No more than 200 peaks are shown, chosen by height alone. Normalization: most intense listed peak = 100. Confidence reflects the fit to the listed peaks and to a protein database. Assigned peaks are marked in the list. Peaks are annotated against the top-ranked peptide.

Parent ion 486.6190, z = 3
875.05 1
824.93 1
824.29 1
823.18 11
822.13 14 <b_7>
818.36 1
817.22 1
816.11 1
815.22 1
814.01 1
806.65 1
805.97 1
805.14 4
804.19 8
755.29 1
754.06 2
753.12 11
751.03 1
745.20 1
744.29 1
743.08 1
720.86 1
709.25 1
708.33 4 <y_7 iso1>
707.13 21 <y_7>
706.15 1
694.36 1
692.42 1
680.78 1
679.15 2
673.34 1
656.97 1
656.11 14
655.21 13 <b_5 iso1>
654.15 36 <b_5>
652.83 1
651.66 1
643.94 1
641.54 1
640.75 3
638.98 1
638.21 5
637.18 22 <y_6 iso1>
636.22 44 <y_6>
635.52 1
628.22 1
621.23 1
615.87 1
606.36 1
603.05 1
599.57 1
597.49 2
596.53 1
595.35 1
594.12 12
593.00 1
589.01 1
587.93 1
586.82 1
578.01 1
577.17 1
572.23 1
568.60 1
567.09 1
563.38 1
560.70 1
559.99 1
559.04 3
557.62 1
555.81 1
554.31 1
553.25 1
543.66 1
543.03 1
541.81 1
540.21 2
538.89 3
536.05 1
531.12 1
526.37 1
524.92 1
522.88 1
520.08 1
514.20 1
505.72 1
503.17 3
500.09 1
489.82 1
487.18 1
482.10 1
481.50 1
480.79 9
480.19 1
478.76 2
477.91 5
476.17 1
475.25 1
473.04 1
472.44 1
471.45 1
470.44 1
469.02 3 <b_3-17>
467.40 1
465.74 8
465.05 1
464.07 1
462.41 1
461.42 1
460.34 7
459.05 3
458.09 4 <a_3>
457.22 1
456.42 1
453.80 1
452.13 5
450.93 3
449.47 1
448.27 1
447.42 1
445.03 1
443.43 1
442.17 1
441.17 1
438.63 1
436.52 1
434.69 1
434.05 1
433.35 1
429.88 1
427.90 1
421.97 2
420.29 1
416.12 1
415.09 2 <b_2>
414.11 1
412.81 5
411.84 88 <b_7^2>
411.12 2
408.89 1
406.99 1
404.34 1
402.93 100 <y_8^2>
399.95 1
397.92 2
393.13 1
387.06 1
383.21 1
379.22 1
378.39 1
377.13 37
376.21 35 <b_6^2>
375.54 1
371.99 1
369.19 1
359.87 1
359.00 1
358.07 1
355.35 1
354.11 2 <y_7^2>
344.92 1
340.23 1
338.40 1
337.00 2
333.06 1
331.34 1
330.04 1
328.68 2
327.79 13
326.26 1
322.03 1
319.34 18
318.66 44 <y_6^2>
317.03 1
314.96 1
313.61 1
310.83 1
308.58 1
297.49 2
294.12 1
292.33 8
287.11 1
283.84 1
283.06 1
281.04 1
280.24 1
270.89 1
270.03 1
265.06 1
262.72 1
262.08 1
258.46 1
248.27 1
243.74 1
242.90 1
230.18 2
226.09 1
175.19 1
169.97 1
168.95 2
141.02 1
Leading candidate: [+229.1629]-QGAPAPAPPPAVR (prob. 90%)
Theoretical neutral mass: 1456.8353 Da
Backbone bonds with an ion: 4 of 12
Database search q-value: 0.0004
Species: Mus musculus

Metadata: This sample is of Mus musculus origin. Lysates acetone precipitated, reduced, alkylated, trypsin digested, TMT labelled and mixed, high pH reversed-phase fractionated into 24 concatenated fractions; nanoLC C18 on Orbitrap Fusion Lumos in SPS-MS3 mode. The peptides come from proteins digested with trypsin. Dissociation method: CID. Expect fragment mass errors of up to 0.5 m/z.